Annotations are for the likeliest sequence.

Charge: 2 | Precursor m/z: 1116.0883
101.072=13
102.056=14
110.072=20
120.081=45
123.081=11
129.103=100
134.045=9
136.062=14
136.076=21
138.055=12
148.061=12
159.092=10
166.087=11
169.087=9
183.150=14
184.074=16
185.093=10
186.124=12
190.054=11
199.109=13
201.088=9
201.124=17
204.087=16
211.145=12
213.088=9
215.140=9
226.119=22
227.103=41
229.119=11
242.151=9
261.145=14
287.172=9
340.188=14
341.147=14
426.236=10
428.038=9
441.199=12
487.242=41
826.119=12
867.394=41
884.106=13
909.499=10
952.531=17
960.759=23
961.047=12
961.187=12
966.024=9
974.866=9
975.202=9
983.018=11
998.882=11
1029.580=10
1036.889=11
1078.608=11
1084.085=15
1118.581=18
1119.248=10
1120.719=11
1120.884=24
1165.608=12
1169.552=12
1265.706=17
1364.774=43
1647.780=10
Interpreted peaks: 166.09 y1 | 867.39 y7 | 287.17 b3 | 1029.58 b10 | 1265.71 b12 | 1364.77 b13 | 909.50 b17^2 | 983.02 b18^2 | 1084.09 precursor-CH4SO^2 | 341.15 int. PDQ | 101.07 imm Q | 110.07 imm H | 120.08 imm F | 136.08 imm Y
Interpretation: TGKPAQYIAVHVVPDQLM[Oxidation]TF (90%)
Calculated monoisotopic mass: 2230.1456 Da | Precursor mass error: +7.4 ppm | Bonds covered: 7 of 19 | Protein match: Macrophage migration inhibitory factor (Mif, P34884) | Taxon: Mus musculus | Neutral mass: 2230.162 Da

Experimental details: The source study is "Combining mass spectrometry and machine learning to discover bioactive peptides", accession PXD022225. The biological material was derived from Mus musculus. Heat-stabilized tissue extracted with 0.5% acetic acid or 6 M urea, 10 kDa MWCO filtration, C8 StageTips, no reduction/alkylation; nano-LC C18 160 min gradient on Q Exactive/QE HF, top6 HCD DDA. Digestion protocol: none (no protease). Fragmentation by HCD.